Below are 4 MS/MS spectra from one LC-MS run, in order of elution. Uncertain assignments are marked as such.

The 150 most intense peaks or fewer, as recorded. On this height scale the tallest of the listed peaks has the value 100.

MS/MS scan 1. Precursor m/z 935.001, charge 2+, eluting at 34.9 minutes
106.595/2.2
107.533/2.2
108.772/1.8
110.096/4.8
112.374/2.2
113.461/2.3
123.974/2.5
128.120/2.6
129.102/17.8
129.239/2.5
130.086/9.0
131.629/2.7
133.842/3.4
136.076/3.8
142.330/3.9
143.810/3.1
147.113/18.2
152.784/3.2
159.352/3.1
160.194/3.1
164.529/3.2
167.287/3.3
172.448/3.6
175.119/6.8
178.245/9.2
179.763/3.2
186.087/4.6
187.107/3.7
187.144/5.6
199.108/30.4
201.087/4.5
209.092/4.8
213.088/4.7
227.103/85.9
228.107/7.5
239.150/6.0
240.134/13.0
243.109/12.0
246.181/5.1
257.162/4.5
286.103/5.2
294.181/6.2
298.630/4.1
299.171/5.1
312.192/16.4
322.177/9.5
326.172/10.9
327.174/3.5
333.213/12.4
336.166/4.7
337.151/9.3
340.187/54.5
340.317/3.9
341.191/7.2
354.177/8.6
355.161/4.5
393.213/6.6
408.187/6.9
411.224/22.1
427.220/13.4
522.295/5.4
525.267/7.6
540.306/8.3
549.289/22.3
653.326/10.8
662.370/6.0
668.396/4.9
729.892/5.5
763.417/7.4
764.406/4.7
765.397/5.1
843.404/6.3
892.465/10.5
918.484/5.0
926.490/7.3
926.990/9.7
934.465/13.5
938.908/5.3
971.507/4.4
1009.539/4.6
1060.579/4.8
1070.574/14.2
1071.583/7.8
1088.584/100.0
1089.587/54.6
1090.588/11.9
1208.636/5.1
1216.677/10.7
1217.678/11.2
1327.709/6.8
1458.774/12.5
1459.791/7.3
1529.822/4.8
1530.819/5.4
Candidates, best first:
- [Delta:H(2)C(2)]-EALANQKPVETISESVK [90%]
Fragment matches: y1 +K at 147.11, y2 +V at 246.18, y3 +S at 333.21, y5 +SE at 549.29, y6 +I at 662.37, y7 +T at 763.42, y8 +E at 892.47, y10 +PV at 1088.58, y11 +K at 1216.68, y13 +NQ at 1458.77, y13 2+ at 729.89, y14 +A at 1529.82, b2 +[Delta:H(2)C(2)]-EA at 227.10, b3 +L at 340.19, b4 +A at 411.22, b5 +N at 525.27, b6 +Q at 653.33, y1-H2O at 129.10, y1-NH3 at 130.09, y10-H2O at 1070.57, y12-NH3 at 1327.71, b2-H2O at 209.09, b3-H2O at 322.18, b4-H2O at 393.21, a2 at 199.11, a3 at 312.19, parent-NH3 2+ at 926.49, internal AN at 186.09, internal SV at 187.11, internal NQ at 243.11, internal QK at 257.16, internal LAN at 299.17, internal PVE at 326.17, internal PVET at 427.22, internal PVETI at 540.31, b2 13C at 228.11, internal PVE 13C at 327.17, b3 13C at 341.19, parent-NH3 2+ 13C at 926.99, y10-H2O 13C at 1071.58, y10 13C at 1089.59, y10 13C2 at 1090.59, y11 13C at 1217.68, y14 13C at 1530.82

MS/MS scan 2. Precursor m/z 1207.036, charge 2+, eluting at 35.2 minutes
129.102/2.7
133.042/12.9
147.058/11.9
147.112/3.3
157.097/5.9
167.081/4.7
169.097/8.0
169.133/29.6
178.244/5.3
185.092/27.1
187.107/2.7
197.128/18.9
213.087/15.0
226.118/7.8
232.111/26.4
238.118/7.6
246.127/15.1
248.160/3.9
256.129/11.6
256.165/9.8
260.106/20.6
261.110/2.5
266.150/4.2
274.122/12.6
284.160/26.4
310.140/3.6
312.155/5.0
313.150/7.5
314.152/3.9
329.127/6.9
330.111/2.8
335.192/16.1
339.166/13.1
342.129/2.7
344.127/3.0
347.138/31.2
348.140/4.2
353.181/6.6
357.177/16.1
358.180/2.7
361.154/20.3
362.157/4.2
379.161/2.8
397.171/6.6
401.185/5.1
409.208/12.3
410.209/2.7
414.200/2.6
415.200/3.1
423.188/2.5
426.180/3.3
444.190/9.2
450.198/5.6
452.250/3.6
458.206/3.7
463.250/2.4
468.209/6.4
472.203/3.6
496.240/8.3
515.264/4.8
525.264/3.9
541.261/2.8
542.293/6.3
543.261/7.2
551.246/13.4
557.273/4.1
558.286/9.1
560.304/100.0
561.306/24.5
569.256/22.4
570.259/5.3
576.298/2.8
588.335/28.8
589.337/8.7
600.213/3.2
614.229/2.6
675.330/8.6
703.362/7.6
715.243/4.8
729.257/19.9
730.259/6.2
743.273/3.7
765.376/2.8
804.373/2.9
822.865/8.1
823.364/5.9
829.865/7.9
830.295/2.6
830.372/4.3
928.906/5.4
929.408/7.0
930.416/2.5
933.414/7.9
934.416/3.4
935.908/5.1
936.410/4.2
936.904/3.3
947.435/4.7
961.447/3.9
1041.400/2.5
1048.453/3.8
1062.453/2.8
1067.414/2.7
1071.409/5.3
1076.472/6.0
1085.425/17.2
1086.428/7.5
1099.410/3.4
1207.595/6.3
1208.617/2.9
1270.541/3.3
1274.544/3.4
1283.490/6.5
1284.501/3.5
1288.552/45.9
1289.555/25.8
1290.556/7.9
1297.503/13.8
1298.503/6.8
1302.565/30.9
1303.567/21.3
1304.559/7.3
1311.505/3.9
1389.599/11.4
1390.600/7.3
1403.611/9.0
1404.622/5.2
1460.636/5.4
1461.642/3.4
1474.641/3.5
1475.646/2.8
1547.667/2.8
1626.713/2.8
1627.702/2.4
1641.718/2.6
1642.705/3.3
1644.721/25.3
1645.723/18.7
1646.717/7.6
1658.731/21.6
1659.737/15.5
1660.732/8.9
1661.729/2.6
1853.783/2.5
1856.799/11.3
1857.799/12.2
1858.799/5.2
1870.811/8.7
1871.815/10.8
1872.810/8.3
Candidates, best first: unknown

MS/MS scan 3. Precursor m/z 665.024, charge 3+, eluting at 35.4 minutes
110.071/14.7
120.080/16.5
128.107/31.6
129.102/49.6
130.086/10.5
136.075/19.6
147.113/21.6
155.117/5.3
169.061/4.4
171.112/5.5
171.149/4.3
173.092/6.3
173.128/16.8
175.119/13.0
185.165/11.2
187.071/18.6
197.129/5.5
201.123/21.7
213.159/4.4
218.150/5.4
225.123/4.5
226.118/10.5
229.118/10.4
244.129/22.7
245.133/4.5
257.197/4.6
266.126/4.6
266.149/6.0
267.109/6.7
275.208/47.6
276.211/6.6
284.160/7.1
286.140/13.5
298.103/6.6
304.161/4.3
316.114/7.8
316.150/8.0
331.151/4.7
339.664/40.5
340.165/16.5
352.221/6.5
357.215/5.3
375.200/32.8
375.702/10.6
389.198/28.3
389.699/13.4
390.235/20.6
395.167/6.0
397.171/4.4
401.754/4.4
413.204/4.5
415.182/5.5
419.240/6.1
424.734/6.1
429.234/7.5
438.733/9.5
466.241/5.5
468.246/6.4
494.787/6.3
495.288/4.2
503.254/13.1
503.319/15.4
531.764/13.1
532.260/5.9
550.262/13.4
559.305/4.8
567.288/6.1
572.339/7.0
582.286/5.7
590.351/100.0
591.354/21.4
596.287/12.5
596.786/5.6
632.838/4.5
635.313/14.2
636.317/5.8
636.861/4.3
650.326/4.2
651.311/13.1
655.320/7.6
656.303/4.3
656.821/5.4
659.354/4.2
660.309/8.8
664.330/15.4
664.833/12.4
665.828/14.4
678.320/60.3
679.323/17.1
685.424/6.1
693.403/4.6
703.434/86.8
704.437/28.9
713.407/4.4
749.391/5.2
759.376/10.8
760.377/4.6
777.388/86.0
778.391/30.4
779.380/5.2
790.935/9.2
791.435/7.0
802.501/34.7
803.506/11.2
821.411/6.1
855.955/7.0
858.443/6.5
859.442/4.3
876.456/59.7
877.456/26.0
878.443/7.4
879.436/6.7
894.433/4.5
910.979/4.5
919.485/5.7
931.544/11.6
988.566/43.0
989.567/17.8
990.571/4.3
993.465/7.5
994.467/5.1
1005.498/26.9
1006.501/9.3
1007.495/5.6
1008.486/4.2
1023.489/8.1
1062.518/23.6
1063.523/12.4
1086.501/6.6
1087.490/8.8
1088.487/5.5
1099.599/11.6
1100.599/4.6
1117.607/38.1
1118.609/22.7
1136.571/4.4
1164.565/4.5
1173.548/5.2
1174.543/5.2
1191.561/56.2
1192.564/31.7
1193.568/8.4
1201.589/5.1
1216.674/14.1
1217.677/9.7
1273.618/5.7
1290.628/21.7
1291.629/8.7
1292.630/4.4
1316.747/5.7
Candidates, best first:
- [Acetyl]-IQEHQVVEGEVISIDKK [70%]
Fragment matches: y1 +K at 147.11, y2 +K at 275.21, y3 +D at 390.24, y4 +I at 503.32, y5 +S at 590.35, y6 +I at 703.43, y6 2+ at 352.22, y7 +V at 802.50, y7 2+ at 401.75, y8 +E at 931.54, y9 +G at 988.57, y9 2+ at 494.79, y10 +E at 1117.61, y10 2+ at 559.31, y11 +V at 1216.67, y14 2+ +HQV at 790.94, y16 2+ +QE at 919.49, b2 +[Acetyl]-IQ at 284.16, b3 +E at 413.20, b4 +H at 550.26, b5 +Q at 678.32, b5 2+ at 339.66, b6 +V at 777.39, b6 2+ at 389.20, b7 +V at 876.46, b7 2+ at 438.73, b8 +E at 1005.50, b8 2+ at 503.25, b9 +G at 1062.52, b9 2+ at 531.76, b10 +E at 1191.56, b10 2+ at 596.29, b11 +V at 1290.63, y1-H2O at 129.10, y1-NH3 at 130.09, y2-H2O at 257.20, y5-H2O at 572.34, y6-H2O at 685.42, y10-H2O at 1099.60, y13-H2O 2+ at 713.41, y16-NH3 2+ at 910.98, b2-H2O at 266.15, b5-H2O at 660.31, b5-NH3 2+ at 331.15, b6-H2O at 759.38, b7-H2O at 858.44, b10-H2O at 1173.55, b10-NH3 at 1174.54, a1 at 128.11, a5 at 650.33, a6 at 749.39, parent-NH3 3+ at 659.35, internal EG-H2O at 169.06, internal IS-CO at 173.13, internal VI-CO at 185.17, internal EG at 187.07, internal IS at 201.12, internal VI at 213.16, internal VE at 229.12, internal DK at 244.13, internal HQ at 266.13, internal EH at 267.11, internal VEG at 286.14, internal EGE-H2O at 298.10, internal EGE at 316.11, internal SID at 316.15, internal IDK at 357.22, internal QEH at 395.17, internal VEGE at 415.18, internal EVIS at 429.23, immonium H at 110.07, internal DK 13C at 245.13, y2 13C at 276.21, b5 2+ 13C at 340.17, b6 2+ 13C at 389.70, y9 2+ 13C at 495.29, y5 13C at 591.35, b10 2+ 13C at 596.79, b5 13C at 679.32, y6 13C at 704.44, b6-H2O 13C at 760.38, b6 13C at 778.39, y14 2+ 13C at 791.44, y7 13C at 803.51, b7-H2O 13C at 859.44, b7 13C at 877.46, y9 13C at 989.57, y9 13C2 at 990.57, b8 13C at 1006.50, b9 13C at 1063.52, y10-H2O 13C at 1100.60, y10 13C at 1118.61, b10 13C at 1192.56, b10 13C2 at 1193.57, y11 13C at 1217.68, b11 13C at 1291.63, b11 13C2 at 1292.63

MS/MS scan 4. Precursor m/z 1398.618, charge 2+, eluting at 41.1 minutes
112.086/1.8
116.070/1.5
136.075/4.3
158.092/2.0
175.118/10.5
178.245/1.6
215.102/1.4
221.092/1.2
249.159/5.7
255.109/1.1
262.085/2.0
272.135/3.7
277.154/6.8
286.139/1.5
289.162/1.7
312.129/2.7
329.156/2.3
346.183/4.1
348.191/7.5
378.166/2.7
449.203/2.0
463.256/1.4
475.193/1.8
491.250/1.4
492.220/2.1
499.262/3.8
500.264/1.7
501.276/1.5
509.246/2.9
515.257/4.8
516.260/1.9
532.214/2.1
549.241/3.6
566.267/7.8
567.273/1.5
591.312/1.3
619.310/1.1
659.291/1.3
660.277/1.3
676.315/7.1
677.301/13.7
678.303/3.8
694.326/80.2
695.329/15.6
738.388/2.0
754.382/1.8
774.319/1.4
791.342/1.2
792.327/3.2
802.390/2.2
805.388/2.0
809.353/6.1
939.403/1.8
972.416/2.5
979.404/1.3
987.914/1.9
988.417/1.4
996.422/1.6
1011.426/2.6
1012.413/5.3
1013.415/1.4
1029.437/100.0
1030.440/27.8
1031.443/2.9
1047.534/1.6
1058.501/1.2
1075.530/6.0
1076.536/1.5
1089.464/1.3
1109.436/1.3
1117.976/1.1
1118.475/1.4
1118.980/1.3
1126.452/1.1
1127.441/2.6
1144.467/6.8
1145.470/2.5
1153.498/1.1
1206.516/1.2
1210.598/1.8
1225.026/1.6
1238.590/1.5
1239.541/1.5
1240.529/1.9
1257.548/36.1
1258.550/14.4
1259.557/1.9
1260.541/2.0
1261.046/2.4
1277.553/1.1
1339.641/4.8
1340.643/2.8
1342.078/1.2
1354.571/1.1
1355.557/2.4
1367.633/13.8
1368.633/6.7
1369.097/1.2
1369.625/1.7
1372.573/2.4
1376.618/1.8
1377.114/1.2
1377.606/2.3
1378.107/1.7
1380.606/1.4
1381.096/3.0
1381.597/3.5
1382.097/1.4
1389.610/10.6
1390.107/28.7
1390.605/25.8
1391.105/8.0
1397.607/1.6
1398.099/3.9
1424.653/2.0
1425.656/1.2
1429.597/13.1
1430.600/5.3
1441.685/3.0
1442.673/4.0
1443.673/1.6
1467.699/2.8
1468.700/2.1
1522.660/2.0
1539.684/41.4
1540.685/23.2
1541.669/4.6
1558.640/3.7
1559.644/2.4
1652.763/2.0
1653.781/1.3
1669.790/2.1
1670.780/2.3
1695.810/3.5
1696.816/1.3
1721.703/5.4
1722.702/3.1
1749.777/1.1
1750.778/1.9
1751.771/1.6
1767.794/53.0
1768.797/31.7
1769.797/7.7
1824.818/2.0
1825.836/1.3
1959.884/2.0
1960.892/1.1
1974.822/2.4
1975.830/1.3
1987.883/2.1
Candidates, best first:
- IYAE[Methyl]AGWNRYEGDLDGYDQGYGNR [90%]
Fragment matches: y1 +R at 175.12, y2 +N at 289.16, y3 +G at 346.18, y4 +Y at 509.25, y5 +G at 566.27, y6 +Q at 694.33, y7 +D at 809.35, y8 +Y at 972.42, y9 +G at 1029.44, y10 +D at 1144.47, y11 +L at 1257.55, y12 +D at 1372.57, y13 +G at 1429.60, y14 +E at 1558.64, y15 +Y at 1721.70, y16 2+ +R at 939.40, y17 2+ +N at 996.42, y18 2+ +W at 1089.46, y19 2+ +G at 1117.98, y20 2+ +A at 1153.50, y21 2+ +E[Methyl] at 1225.03, y22 2+ +A at 1260.54, y23 2+ +Y at 1342.08, b2 +IY at 277.15, b3 +A at 348.19, b4 +E[Methyl] at 491.25, b6 +AG at 619.31, b7 +W at 805.39, b9 +NR at 1075.53, b10 +Y at 1238.59, b11 +E at 1367.63, b12 +G at 1424.65, b13 +D at 1539.68, b14 +L at 1652.76, b15 +D at 1767.79, b16 +G at 1824.82, b17 +Y at 1987.88, y1-NH3 at 158.09, y2-NH3 at 272.14, y3-NH3 at 329.16, y4-NH3 at 492.22, y5-NH3 at 549.24, y6-NH3 at 677.30, y7-H2O at 791.34, y7-NH3 at 792.33, y9-H2O at 1011.43, y9-NH3 at 1012.41, y10-H2O at 1126.45, y10-NH3 at 1127.44, y11-H2O at 1239.54, y11-NH3 at 1240.53, y12-H2O at 1354.57, y12-NH3 at 1355.56, y17-NH3 at 1974.82, y17-NH3 2+ at 987.91, b9-NH3 at 1058.50, b13-NH3 at 1522.66, b15-H2O at 1749.78, b15-NH3 at 1750.78, a2 at 249.16, a4 at 463.26, a6 at 591.31, a9 at 1047.53, a10 at 1210.60, a11 at 1339.64, a17 at 1959.88, parent-H2O 2+ at 1389.61, parent-NH3 2+ at 1390.11, internal AE[Methyl] at 215.10, internal GY at 221.09, internal AE[Methyl]A at 286.14, internal YAE[Methyl] at 378.17, internal YAE[Methyl]A at 449.20, immonium R-NH3 at 112.09, immonium Y at 136.08, y5 13C at 567.27, y6-NH3 13C at 678.30, y6 13C at 695.33, y17-NH3 2+ 13C at 988.42, y9-NH3 13C at 1013.42, y9 13C at 1030.44, y9 13C2 at 1031.44, b9 13C at 1076.54, y19 2+ 13C at 1118.48, y19 2+ 13C2 at 1118.98, y10 13C at 1145.47, y11 13C at 1258.55, y11 13C2 at 1259.56, y22 2+ 13C at 1261.05, a11 13C at 1340.64, b11 13C at 1368.63, b11 13C2 at 1369.63, parent-NH3 2+ 13C at 1390.61, parent-NH3 2+ 13C2 at 1391.11, b12 13C at 1425.66, y13 13C at 1430.60, b13 13C at 1540.69, y14 13C at 1559.64, y15 13C at 1722.70, b15-NH3 13C at 1751.77, b15 13C at 1768.80, b15 13C2 at 1769.80, b16 13C at 1825.84, a17 13C at 1960.89, y17-NH3 13C at 1975.83

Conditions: The sample analysed here came from Prevotella intermedia ATCC 25611 = DSM 20706. The sample: strain: ATCC 25611; medium: brain-heart infusion and tryptic soy broth with hemin, vitamin K and cysteine; time: 24 h growth. Enzyme used for proteolysis: trypsin. Instrument = Orbitrap Fusion Lumos.